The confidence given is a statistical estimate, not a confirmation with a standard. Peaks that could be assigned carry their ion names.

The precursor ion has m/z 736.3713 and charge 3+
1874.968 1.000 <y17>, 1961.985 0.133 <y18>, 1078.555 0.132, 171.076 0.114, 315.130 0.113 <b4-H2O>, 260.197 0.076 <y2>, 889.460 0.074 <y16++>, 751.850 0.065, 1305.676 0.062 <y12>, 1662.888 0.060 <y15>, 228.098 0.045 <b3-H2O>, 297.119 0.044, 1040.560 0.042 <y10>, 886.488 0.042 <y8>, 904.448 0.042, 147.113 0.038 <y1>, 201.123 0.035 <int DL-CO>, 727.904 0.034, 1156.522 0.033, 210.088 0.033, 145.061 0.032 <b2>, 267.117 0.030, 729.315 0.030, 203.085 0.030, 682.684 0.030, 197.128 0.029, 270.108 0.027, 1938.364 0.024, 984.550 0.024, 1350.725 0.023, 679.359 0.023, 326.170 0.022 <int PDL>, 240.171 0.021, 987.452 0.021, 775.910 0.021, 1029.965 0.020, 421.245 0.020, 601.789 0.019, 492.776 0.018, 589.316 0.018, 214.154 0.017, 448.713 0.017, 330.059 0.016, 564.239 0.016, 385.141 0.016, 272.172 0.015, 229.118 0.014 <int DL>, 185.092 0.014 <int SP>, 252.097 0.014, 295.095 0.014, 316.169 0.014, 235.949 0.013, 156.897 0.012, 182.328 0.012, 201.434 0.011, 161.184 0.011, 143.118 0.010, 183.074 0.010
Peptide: GSTSPDLLMHQGPPDTAEIIK
Estimated confidence: 99%
Other candidates: none found
Molecular formula: C95H155N25O33S; Calculated mass: 2206.0940 Da; Precursor mass error: -0.9 ppm; Share of listed intensity explained: 61%

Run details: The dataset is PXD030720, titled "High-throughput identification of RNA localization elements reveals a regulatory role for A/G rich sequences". The sample under study is from Mus musculus. Proteolytic enzyme: trypsin. The instrument used was Q Exactive HF. The software merged each recognised isotope cluster into one peak at charge 1.